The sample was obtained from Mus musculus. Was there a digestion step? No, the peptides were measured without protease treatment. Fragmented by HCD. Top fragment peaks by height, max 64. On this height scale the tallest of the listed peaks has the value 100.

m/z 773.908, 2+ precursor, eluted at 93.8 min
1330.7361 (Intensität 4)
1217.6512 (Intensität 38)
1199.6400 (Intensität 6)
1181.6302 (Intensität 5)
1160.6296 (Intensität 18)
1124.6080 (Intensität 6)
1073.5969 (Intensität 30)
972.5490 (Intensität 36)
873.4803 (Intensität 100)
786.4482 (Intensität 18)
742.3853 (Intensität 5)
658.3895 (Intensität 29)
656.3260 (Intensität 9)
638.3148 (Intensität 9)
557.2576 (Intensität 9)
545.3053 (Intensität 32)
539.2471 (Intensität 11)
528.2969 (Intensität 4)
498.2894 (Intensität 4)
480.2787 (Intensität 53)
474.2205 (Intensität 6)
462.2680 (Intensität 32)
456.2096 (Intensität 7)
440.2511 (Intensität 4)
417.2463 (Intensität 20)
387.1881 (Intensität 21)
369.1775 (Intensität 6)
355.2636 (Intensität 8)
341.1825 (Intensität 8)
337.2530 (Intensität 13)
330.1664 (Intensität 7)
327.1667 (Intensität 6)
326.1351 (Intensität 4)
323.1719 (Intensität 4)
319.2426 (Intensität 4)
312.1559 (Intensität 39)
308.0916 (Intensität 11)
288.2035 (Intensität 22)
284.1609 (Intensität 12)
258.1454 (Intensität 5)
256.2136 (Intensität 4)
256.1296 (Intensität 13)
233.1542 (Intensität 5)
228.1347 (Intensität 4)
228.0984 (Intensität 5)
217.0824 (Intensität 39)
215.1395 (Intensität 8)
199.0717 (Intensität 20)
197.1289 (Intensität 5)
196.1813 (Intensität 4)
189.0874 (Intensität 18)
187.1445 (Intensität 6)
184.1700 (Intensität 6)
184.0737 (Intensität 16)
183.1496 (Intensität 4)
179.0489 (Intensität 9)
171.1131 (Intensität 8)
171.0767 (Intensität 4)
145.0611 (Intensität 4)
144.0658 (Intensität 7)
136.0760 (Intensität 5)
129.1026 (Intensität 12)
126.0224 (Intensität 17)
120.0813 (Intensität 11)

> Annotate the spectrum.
[(288.20, "y2 +RL"), (417.25, "y3 +E"), (545.31, "y4 +Q"), (658.39, "y5 +L"), (786.45, "y6 +Q"), (873.48, "y7 +S"), (972.55, "y8 +V"), (1073.60, "y9 +T"), (1160.63, "y10 +S"), (1217.65, "y11 +G"), (1330.74, "y12 +L"), (217.08, "b2 +DT"), (330.17, "b3 +L"), (387.19, "b4 +G"), (474.22, "b5 +S"), (528.30, "y9-H2O++"), (1199.64, "y11-H2O"), (199.07, "b2-H2O"), (312.16, "b3-H2O"), (369.18, "b4-H2O"), (456.21, "b5-H2O"), (557.26, "b6-H2O"), (656.33, "b7-H2O"), (189.09, "a2"), (145.06, "int GS"), (171.11, "int LG"), (187.14, "int TL-CO"), (197.13, "int TL-H2O"), (215.14, "int TL"), (258.15, "int LGS")]

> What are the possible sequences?
DTLGSTVSQLQERL
Assignment confidence: high, 99%